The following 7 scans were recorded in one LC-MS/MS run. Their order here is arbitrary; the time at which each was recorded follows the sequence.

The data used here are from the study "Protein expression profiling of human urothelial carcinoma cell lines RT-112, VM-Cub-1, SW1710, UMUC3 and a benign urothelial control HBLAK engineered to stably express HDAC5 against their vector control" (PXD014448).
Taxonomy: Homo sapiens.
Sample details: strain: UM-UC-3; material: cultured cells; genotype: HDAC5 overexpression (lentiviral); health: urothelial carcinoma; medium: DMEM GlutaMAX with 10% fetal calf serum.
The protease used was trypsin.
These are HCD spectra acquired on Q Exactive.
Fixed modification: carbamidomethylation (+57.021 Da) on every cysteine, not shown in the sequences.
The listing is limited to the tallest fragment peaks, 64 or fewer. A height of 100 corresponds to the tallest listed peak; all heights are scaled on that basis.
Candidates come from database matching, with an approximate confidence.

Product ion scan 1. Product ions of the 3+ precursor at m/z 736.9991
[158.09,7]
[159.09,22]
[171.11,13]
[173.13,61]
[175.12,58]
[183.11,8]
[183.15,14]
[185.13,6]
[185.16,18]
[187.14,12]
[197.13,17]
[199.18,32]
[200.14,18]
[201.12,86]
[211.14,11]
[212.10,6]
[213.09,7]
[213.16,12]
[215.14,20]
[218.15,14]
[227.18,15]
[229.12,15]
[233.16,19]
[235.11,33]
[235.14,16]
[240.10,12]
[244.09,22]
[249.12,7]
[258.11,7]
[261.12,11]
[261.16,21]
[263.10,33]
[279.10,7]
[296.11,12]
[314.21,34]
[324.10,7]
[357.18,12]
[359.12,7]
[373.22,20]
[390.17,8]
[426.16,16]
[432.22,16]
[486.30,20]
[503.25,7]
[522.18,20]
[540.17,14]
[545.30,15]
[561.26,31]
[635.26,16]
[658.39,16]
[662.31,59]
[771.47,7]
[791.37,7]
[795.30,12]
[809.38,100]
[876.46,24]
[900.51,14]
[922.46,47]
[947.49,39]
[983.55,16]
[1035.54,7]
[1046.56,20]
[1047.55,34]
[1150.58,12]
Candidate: YDQDLCYTDILFTEQER
Confidence: confident
Ions assigned: 809.38 [y6] | 662.31 [y5] | 175.12 [y1] | 922.46 [y7] | 561.26 [y4] | 522.18 [b4] | 635.26 [b5] | 432.22 [y3] | 540.17 [int CYTD] | 357.18 [int QDL] | 1150.58 [y9] | 795.30 [b6] | 791.37 [y6-H2O] | 359.12 [int DQD] | 279.10 [b2] | 158.09 [y1-NH3] | 1035.54 [y8]
Elution time: 96.3 minutes

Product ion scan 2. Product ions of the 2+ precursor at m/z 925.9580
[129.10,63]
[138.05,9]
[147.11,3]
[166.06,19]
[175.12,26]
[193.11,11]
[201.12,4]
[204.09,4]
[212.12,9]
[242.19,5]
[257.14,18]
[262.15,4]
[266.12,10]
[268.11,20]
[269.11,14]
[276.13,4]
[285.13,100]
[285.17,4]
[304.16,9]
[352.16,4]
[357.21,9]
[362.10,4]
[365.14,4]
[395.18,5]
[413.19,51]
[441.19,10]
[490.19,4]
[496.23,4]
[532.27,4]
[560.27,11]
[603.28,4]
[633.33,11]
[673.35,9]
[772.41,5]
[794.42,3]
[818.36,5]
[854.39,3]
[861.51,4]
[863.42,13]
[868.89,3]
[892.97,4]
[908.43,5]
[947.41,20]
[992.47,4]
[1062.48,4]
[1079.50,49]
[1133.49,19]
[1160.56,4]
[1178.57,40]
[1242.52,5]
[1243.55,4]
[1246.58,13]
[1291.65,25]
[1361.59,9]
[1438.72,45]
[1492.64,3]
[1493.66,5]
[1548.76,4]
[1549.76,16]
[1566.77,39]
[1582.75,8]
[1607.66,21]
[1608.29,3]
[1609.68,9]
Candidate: FHQFLVSETESGNISR
Confidence: confident
Ions assigned: 285.13 [b2] | 413.19 [b3] | 1079.50 [y10] | 1438.72 [y13] | 1178.57 [y11] | 1566.77 [y14] | 175.12 [y1] | 1291.65 [y12] | 257.14 [a2] | 1549.76 [y14-NH3] | 863.42 [y8] | 633.33 [y6] | 560.27 [b4] | 266.12 [int HQ] | 673.35 [b5] | 772.41 [b6] | 395.18 [b3-H2O] | 276.13 [int QF] | 992.47 [y9] | 1548.76 [y14-H2O] | 262.15 [y2] | 532.27 [a4] | 1160.56 [y11-H2O] | 201.12 [int IS] | 1062.48 [y10-NH3]
Elution time: 34.5 minutes

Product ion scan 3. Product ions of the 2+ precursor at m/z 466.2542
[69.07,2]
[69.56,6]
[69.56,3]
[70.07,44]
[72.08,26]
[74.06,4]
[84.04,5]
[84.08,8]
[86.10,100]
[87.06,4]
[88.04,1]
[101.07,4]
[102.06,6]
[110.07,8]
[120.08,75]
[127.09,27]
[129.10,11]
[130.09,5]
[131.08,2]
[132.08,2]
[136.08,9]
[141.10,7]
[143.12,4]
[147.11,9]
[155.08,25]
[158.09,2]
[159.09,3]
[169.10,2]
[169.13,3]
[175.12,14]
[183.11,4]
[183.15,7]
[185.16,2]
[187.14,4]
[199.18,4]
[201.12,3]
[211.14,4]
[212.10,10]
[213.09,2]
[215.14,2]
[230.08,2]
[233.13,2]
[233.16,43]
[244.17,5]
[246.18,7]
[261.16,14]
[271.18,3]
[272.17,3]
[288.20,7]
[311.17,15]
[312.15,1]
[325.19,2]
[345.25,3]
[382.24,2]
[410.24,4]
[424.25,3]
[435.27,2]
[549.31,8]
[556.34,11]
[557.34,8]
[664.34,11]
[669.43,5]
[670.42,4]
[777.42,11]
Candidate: GPLDNFLR
Confidence: confident
Ions assigned: 86.10 [immonium L/I] | 120.08 [immonium F] | 70.07 [immonium P] | 233.16 [int FL-CO] | 127.09 [a2] | 155.08 [b2] | 261.16 [int FL] | 175.12 [y1] | 777.42 [y6] | 664.34 [y5] | 549.31 [y4] | 288.20 [y2] | 183.15 [int PL-CO] | 87.06 [immonium N] | 211.14 [int PL] | 271.18 [y2-NH3] | 230.08 [int DN] | 158.09 [y1-NH3] | 435.27 [y3] | 88.04 [immonium D]
Elution time: 62.4 minutes

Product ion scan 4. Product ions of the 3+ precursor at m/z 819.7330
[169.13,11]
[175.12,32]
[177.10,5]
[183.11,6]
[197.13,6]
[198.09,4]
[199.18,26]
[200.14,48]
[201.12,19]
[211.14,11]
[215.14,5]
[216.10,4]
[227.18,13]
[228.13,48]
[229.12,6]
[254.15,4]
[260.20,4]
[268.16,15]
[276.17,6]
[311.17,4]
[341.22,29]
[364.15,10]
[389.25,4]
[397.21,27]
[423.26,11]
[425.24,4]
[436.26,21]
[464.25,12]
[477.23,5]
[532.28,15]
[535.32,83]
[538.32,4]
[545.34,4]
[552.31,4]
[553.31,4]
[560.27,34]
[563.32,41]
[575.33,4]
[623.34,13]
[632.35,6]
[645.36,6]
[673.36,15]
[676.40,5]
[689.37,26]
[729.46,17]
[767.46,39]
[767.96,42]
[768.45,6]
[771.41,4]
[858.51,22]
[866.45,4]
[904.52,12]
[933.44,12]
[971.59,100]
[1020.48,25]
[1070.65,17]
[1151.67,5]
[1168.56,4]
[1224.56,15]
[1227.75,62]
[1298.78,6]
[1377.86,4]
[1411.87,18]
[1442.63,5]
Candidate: LIESLSQMLSMGFSDEGGWLTR
Confidence: confident
Ions assigned: 175.12 [y1] | 199.18 [a2] | 689.37 [y6] | 1020.48 [y9] | 1224.56 [y11] | 227.18 [b2] | 933.44 [y8] | 632.35 [y5] | 276.17 [y2] | 1442.63 [y13] | 575.33 [y4] | 425.24 [b4-H2O] | 389.25 [y3] | 538.32 [b5-H2O]
Elution time: 126.1 minutes

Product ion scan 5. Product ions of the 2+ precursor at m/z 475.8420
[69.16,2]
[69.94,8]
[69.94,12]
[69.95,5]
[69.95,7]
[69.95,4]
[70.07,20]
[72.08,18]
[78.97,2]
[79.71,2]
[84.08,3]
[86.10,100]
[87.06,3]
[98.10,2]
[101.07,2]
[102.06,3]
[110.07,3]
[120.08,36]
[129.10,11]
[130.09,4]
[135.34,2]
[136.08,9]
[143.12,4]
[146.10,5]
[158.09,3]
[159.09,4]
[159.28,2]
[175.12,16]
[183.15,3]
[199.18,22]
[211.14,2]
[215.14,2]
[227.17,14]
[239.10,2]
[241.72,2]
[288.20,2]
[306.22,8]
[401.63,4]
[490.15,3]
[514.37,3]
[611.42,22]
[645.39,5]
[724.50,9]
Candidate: LLLPLLLR
Confidence: fairly confident
Ions assigned: 86.10 [immonium L/I] | 611.42 [y5] | 199.18 [a2] | 70.07 [immonium P] | 175.12 [y1] | 227.17 [b2] | 724.50 [y6] | 306.22 [y5++] | 183.15 [int LP-CO] | 514.37 [y4] | 158.09 [y1-NH3] | 288.20 [y2] | 211.14 [int LP]
Elution time: 102.2 minutes

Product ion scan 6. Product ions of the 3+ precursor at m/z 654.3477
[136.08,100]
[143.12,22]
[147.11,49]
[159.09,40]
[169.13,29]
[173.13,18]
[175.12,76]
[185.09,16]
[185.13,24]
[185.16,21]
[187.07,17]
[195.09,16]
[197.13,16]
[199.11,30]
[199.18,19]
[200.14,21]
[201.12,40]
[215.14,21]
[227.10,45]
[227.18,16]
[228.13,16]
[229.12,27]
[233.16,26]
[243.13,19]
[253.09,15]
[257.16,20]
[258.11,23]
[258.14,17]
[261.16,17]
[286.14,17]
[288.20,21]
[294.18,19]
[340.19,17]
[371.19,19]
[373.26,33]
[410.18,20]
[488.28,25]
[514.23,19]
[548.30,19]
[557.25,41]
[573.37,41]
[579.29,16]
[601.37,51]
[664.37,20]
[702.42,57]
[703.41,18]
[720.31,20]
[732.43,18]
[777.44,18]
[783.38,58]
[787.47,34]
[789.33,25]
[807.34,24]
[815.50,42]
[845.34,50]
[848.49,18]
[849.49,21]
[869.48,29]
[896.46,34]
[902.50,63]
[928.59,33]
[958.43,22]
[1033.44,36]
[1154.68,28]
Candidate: HGSGAFYSPELLEALTLR
Confidence: fairly confident
Ions assigned: 136.08 [immonium Y] | 175.12 [y1] | 702.42 [y6] | 815.50 [y7] | 573.37 [y5] | 557.25 [b6] | 1033.44 [b10] | 928.59 [y8] | 1154.68 [y10] | 789.33 [b8-H2O] | 807.34 [b8] | 288.20 [y2] | 410.18 [b5] | 720.31 [b7] | 340.19 [int PEL] | 195.09 [b2]
Elution time: 97.6 minutes

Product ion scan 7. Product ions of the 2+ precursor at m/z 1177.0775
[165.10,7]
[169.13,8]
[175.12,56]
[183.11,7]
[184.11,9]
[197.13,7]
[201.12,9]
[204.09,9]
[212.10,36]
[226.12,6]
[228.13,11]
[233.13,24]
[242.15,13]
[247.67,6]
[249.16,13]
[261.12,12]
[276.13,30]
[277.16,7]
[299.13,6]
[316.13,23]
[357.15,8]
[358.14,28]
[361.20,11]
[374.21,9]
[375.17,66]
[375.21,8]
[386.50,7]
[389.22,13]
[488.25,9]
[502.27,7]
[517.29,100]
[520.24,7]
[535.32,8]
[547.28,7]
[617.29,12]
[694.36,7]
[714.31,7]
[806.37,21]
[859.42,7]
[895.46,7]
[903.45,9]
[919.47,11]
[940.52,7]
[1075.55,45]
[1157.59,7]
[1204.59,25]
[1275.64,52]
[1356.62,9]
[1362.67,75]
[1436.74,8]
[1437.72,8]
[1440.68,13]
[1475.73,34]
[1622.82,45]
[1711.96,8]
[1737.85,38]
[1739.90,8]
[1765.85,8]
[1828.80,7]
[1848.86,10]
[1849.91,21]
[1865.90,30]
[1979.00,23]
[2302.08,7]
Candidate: NPYLQDFLSAEGVLSSDGVWR
Confidence: confident
Ions assigned: 517.29 [y4] | 1362.67 [y13] | 375.17 [b3] | 175.12 [y1] | 1275.64 [y12] | 1622.82 [y15] | 1075.55 [y10] | 1737.85 [y16] | 212.10 [b2] | 1475.73 [y14] | 1865.90 [y17] | 358.14 [b3-NH3] | 1204.59 [y11] | 233.13 [int PY-CO] | 1979.00 [y18] | 806.37 [y7] | 249.16 [int YL-CO] | 242.15 [int LQ] | 617.29 [int PYLQD] | 261.12 [int PY] | 919.47 [y8] | 361.20 [y2] | 1848.86 [y17-NH3] | 201.12 [int LS] | 184.11 [a2] | 488.25 [b4] | 374.21 [int PYL] | 357.15 [b3-H2O] | 714.31 [b6-NH3] | 502.27 [int PYLQ] | 183.11 [int LS-H2O] | 277.16 [int YL] | 520.24 [int YLQD]
Elution time: 120.4 minutes